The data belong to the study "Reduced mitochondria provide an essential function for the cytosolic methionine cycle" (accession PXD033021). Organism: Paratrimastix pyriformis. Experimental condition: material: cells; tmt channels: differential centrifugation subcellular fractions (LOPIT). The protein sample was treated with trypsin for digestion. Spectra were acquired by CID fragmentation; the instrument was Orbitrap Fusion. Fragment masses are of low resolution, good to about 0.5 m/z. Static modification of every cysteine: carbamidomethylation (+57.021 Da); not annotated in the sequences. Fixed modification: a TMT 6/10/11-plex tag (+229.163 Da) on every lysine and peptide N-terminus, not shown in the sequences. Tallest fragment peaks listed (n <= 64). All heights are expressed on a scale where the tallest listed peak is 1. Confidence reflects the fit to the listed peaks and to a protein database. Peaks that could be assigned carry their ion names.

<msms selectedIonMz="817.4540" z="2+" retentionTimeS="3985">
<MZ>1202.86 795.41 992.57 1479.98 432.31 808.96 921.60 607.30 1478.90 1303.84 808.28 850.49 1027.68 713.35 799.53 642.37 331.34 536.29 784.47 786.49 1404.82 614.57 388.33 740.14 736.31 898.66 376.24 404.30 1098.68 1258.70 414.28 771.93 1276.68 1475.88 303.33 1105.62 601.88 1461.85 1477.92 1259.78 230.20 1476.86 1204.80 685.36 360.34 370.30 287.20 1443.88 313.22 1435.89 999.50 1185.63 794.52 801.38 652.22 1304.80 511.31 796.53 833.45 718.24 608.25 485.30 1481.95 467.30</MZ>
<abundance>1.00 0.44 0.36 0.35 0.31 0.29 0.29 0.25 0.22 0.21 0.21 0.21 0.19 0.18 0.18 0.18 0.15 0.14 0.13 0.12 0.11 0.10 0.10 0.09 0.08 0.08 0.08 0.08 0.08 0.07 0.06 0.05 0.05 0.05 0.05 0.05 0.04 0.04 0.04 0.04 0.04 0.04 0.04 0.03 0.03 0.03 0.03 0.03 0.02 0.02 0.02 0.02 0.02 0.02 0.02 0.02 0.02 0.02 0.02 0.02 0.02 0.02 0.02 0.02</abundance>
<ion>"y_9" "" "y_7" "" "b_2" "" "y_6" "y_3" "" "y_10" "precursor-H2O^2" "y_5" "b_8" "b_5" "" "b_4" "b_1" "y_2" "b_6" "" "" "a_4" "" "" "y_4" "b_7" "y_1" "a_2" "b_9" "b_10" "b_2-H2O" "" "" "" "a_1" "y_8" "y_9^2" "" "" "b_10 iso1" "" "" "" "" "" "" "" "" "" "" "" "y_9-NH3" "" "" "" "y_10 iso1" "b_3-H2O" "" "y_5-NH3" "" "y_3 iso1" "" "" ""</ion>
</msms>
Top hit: TTPIAANEACK (99%)
Modifications: only the fixed ones
Intensity explained: 64%
Bonds covered: 10 of 10
Species: Paratrimastix pyriformis
Peptide ends: one end was not made by the enzyme
Residues the ladder does not order: none